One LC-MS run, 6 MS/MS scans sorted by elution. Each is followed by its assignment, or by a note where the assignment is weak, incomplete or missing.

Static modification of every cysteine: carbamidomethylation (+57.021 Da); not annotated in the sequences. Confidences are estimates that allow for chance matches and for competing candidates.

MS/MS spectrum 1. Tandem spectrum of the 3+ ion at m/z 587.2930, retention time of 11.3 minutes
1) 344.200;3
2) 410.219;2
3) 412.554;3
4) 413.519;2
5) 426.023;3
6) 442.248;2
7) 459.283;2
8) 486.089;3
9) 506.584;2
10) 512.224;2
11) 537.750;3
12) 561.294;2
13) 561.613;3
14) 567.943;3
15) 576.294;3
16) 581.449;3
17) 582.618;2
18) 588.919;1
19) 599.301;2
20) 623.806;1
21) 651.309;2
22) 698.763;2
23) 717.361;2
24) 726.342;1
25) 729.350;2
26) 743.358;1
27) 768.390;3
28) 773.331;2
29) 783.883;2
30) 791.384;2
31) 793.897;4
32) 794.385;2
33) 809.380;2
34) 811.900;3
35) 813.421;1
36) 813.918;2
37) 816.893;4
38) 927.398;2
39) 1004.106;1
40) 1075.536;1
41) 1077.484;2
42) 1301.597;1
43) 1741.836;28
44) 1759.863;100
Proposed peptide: HSNVSNRYDLDQRR
Conf.: very likely, 90%
Theoretical neutral mass: 1758.8510 Da | Intensity explained: 53%
Annotated peaks:
1) 344.200;3 <y_5++>
2) 410.219;2 <?>
3) 412.554;3 <?>
4) 413.519;2 <?>
5) 426.023;3 <?>
6) 442.248;2 <y_3-NH3>
7) 459.283;2 <y_3>
8) 486.089;3 <?>
9) 506.584;2 <?>
10) 512.224;2 <?>
11) 537.750;3 <?>
12) 561.294;2 <y_8++>
13) 561.613;3 <?>
14) 567.943;3 <?>
15) 576.294;3 <?>
16) 581.449;3 <?>
17) 582.618;2 <?>
18) 588.919;1 <?>
19) 599.301;2 <?>
20) 623.806;1 <?>
21) 651.309;2 <b_11++>
22) 698.763;2 <?>
23) 717.361;2 <?>
24) 726.342;1 <?>
25) 729.350;2 <?>
26) 743.358;1 <?>
27) 768.390;3 <y_12++>
28) 773.331;2 <?>
29) 783.883;2 <?>
30) 791.384;2 <?>
31) 793.897;4 <?>
32) 794.385;2 <?>
33) 809.380;2 <?>
34) 811.900;3 <y_13++>
35) 813.421;1 <?>
36) 813.918;2 <?>
37) 816.893;4 <?>
38) 927.398;2 <?>
39) 1004.106;1 <?>
40) 1075.536;1 <?>
41) 1077.484;2 <?>
42) 1301.597;1 <b_11>
43) 1741.836;28 <?>
44) 1759.863;100 <prec>

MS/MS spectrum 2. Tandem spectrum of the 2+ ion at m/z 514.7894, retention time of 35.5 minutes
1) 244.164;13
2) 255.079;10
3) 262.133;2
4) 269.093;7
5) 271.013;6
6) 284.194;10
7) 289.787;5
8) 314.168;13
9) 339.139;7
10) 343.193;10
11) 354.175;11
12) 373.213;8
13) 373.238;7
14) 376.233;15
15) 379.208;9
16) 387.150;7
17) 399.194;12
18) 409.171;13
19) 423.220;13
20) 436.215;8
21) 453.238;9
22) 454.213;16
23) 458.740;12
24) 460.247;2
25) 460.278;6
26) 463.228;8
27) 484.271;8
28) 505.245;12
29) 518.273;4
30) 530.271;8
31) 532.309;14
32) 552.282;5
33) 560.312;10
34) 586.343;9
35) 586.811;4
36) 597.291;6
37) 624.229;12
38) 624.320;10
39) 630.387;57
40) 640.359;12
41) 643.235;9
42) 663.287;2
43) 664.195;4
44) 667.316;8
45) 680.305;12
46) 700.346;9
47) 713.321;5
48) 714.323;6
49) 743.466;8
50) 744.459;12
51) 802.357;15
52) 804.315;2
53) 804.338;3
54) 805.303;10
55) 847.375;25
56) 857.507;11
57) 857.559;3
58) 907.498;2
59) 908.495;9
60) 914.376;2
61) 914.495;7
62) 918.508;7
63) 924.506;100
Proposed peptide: NGNIVAVVDK
Conf.: very likely, 90%
Theoretical neutral mass: 1027.5662 Da | Intensity explained: 17%
Annotated peaks:
1) 244.164;13 <?>
2) 255.079;10 <?>
3) 262.133;2 <?>
4) 269.093;7 <b_3-NH3>
5) 271.013;6 <?>
6) 284.194;10 <?>
7) 289.787;5 <?>
8) 314.168;13 <?>
9) 339.139;7 <?>
10) 343.193;10 <y_3-H2O>
11) 354.175;11 <?>
12) 373.213;8 <?>
13) 373.238;7 <?>
14) 376.233;15 <?>
15) 379.208;9 <?>
16) 387.150;7 <?>
17) 399.194;12 <b_4>
18) 409.171;13 <?>
19) 423.220;13 <?>
20) 436.215;8 <?>
21) 453.238;9 <?>
22) 454.213;16 <?>
23) 458.740;12 <?>
24) 460.247;2 <?>
25) 460.278;6 <y_4>
26) 463.228;8 <?>
27) 484.271;8 <?>
28) 505.245;12 <?>
29) 518.273;4 <?>
30) 530.271;8 <?>
31) 532.309;14 <?>
32) 552.282;5 <b_6-NH3>
33) 560.312;10 <?>
34) 586.343;9 <?>
35) 586.811;4 <?>
36) 597.291;6 <?>
37) 624.229;12 <?>
38) 624.320;10 <?>
39) 630.387;57 <y_6>
40) 640.359;12 <?>
41) 643.235;9 <?>
42) 663.287;2 <?>
43) 664.195;4 <?>
44) 667.316;8 <?>
45) 680.305;12 <?>
46) 700.346;9 <?>
47) 713.321;5 <?>
48) 714.323;6 <?>
49) 743.466;8 <y_7>
50) 744.459;12 <?>
51) 802.357;15 <?>
52) 804.315;2 <?>
53) 804.338;3 <?>
54) 805.303;10 <?>
55) 847.375;25 <?>
56) 857.507;11 <y_8>
57) 857.559;3 <?>
58) 907.498;2 <?>
59) 908.495;9 <?>
60) 914.376;2 <?>
61) 914.495;7 <?>
62) 918.508;7 <?>
63) 924.506;100 <?>

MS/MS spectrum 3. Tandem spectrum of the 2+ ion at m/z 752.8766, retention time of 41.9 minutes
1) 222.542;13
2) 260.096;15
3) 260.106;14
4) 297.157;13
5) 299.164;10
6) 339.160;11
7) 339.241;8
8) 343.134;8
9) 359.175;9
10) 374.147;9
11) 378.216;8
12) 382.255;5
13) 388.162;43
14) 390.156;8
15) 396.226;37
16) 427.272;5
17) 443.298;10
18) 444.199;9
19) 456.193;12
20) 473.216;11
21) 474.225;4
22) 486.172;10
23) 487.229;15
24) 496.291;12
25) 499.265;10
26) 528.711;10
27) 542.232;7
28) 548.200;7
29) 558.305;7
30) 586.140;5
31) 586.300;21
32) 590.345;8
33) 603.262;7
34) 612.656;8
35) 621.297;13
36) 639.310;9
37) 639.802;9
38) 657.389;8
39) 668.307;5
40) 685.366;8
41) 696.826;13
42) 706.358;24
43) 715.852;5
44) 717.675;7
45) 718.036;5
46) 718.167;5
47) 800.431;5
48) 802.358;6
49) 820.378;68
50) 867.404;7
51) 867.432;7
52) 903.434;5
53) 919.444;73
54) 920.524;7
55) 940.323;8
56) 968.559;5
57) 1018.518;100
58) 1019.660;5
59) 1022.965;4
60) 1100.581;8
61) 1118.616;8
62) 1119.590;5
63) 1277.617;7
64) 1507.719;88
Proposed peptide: LNCVVVDDSSIQR
Conf.: very likely, 90%
Theoretical neutral mass: 1503.7351 Da | Intensity explained: 42% | Protein match: DNA-binding response regulator (BKM63_14850, A0A1J7BT61) | Organism: Flavobacterium johnsoniae
Annotated peaks:
1) 222.542;13 <?>
2) 260.096;15 <?>
3) 260.106;14 <?>
4) 297.157;13 <?>
5) 299.164;10 <?>
6) 339.160;11 <?>
7) 339.241;8 <?>
8) 343.134;8 <?>
9) 359.175;9 <int(CVV)>
10) 374.147;9 <int(NCV)>
11) 378.216;8 <?>
12) 382.255;5 <?>
13) 388.162;43 <b_3>
14) 390.156;8 <?>
15) 396.226;37 <?>
16) 427.272;5 <?>
17) 443.298;10 <?>
18) 444.199;9 <?>
19) 456.193;12 <?>
20) 473.216;11 <int(NCVV)>
21) 474.225;4 <?>
22) 486.172;10 <?>
23) 487.229;15 <b_4>
24) 496.291;12 <?>
25) 499.265;10 <?>
26) 528.711;10 <?>
27) 542.232;7 <?>
28) 548.200;7 <?>
29) 558.305;7 <a_5>
30) 586.140;5 <?>
31) 586.300;21 <b_5>
32) 590.345;8 <?>
33) 603.262;7 <?>
34) 612.656;8 <?>
35) 621.297;13 <?>
36) 639.310;9 <y_11++>
37) 639.802;9 <?>
38) 657.389;8 <?>
39) 668.307;5 <?>
40) 685.366;8 <b_6>
41) 696.826;13 <?>
42) 706.358;24 <?>
43) 715.852;5 <?>
44) 717.675;7 <?>
45) 718.036;5 <?>
46) 718.167;5 <?>
47) 800.431;5 <?>
48) 802.358;6 <y_7-H2O>
49) 820.378;68 <y_7>
50) 867.404;7 <?>
51) 867.432;7 <?>
52) 903.434;5 <?>
53) 919.444;73 <y_8>
54) 920.524;7 <?>
55) 940.323;8 <?>
56) 968.559;5 <?>
57) 1018.518;100 <y_9>
58) 1019.660;5 <?>
59) 1022.965;4 <?>
60) 1100.581;8 <?>
61) 1118.616;8 <?>
62) 1119.590;5 <?>
63) 1277.617;7 <y_11>
64) 1507.719;88 <?>

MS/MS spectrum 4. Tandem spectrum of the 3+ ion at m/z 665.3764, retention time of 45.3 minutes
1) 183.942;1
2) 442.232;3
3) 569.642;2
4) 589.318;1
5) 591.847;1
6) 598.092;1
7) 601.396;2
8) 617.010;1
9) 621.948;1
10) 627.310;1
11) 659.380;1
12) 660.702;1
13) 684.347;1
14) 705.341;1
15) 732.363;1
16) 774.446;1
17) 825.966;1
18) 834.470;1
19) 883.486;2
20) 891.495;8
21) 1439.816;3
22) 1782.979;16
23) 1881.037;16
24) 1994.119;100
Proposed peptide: IVNDLEKPSPKGDEVLLK
Conf.: very likely, 90%
Theoretical neutral mass: 1993.1096 Da | Intensity explained: 80% | Protein match: alcohol dehydrogenase (SAMN05444388_11243, A0A1M5TUD4) | Organism: Flavobacterium johnsoniae
Annotated peaks:
1) 183.942;1 <?>
2) 442.232;3 <b_4>
3) 569.642;2 <?>
4) 589.318;1 <?>
5) 591.847;1 <y_11++>
6) 598.092;1 <?>
7) 601.396;2 <y_5>
8) 617.010;1 <?>
9) 621.948;1 <?>
10) 627.310;1 <?>
11) 659.380;1 <prec-H2O+++>
12) 660.702;1 <?>
13) 684.347;1 <?>
14) 705.341;1 <?>
15) 732.363;1 <?>
16) 774.446;1 <?>
17) 825.966;1 <y_15-NH3++>
18) 834.470;1 <y_15++>
19) 883.486;2 <?>
20) 891.495;8 <y_16++>
21) 1439.816;3 <y_13>
22) 1782.979;16 <?>
23) 1881.037;16 <y_17>
24) 1994.119;100 <prec>

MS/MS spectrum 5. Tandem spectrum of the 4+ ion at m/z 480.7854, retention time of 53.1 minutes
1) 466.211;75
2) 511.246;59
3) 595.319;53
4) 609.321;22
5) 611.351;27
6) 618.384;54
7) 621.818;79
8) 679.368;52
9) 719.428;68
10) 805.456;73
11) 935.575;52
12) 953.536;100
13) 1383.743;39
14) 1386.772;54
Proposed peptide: VVLKPSELTPHTSSIIAK
Conf.: toss-up, 60%
Annotated peaks:
1) 466.211;75 <?>
2) 511.246;59 <?>
3) 595.319;53 <?>
4) 609.321;22 <?>
5) 611.351;27 <?>
6) 618.384;54 <y_6>
7) 621.818;79 <?>
8) 679.368;52 <?>
9) 719.428;68 <y_7>
10) 805.456;73 <?>
11) 935.575;52 <?>
12) 953.536;100 <y_9>
13) 1383.743;39 <y_13>
14) 1386.772;54 <?>

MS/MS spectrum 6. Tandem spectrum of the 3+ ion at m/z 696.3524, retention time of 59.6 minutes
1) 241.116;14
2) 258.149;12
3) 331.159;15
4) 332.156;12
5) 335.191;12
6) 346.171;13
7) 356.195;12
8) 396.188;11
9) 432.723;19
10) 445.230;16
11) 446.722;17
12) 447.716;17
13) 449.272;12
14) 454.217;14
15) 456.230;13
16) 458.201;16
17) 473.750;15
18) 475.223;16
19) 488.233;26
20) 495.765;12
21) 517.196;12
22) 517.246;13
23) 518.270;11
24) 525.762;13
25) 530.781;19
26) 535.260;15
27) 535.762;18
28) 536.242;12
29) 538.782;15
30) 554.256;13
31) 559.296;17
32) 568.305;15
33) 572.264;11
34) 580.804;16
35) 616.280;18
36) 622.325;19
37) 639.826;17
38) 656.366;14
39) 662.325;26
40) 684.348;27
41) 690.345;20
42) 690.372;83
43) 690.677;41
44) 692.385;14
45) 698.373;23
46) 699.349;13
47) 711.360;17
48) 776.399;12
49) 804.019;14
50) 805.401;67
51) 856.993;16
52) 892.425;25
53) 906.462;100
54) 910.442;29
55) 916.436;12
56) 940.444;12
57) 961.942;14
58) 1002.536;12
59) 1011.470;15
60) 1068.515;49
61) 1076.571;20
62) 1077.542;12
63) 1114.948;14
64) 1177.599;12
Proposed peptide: KSNQGFFTTGLTDGANITSK
Conf.: very likely, 90%
Theoretical neutral mass: 2086.0331 Da | Intensity explained: 49% | Protein match: Membrane protein involved in aromatic hydrocarbon degradation (Fjoh_4941, A5FA29) | Organism: Flavobacterium johnsoniae
Annotated peaks:
1) 241.116;14 <?>
2) 258.149;12 <?>
3) 331.159;15 <?>
4) 332.156;12 <?>
5) 335.191;12 <y_3>
6) 346.171;13 <?>
7) 356.195;12 <int(GANI)>
8) 396.188;11 <b_7-H2O++>
9) 432.723;19 <?>
10) 445.230;16 <?>
11) 446.722;17 <b_8-H2O++>
12) 447.716;17 <?>
13) 449.272;12 <?>
14) 454.217;14 <?>
15) 456.230;13 <?>
16) 458.201;16 <?>
17) 473.750;15 <?>
18) 475.223;16 <?>
19) 488.233;26 <?>
20) 495.765;12 <?>
21) 517.196;12 <?>
22) 517.246;13 <?>
23) 518.270;11 <?>
24) 525.762;13 <b_10-H2O++>
25) 530.781;19 <?>
26) 535.260;15 <?>
27) 535.762;18 <?>
28) 536.242;12 <?>
29) 538.782;15 <y_11++>
30) 554.256;13 <?>
31) 559.296;17 <?>
32) 568.305;15 <?>
33) 572.264;11 <?>
34) 580.804;16 <y_12-NH3++>
35) 616.280;18 <?>
36) 622.325;19 <?>
37) 639.826;17 <y_13++>
38) 656.366;14 <?>
39) 662.325;26 <b_6>
40) 684.348;27 <?>
41) 690.345;20 <prec-H2O+++>
42) 690.372;83 <y_7>
43) 690.677;41 <prec-NH3+++>
44) 692.385;14 <?>
45) 698.373;23 <?>
46) 699.349;13 <b_13++>
47) 711.360;17 <?>
48) 776.399;12 <?>
49) 804.019;14 <?>
50) 805.401;67 <y_8>
51) 856.993;16 <?>
52) 892.425;25 <b_8-H2O>
53) 906.462;100 <y_9>
54) 910.442;29 <b_8>
55) 916.436;12 <?>
56) 940.444;12 <?>
57) 961.942;14 <?>
58) 1002.536;12 <?>
59) 1011.470;15 <b_9>
60) 1068.515;49 <b_10>
61) 1076.571;20 <y_11>
62) 1077.542;12 <?>
63) 1114.948;14 <?>
64) 1177.599;12 <y_12>

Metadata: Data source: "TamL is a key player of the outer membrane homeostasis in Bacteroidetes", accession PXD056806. This one is from Flavobacterium johnsoniae. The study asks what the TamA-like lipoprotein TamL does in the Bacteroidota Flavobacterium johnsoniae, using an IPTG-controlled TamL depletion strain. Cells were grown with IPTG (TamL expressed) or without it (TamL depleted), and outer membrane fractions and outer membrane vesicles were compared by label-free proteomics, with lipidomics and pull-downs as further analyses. The sample: medium: CYE medium. Proteins were cut into peptides with trypsin. Instrument: timsTOF Pro.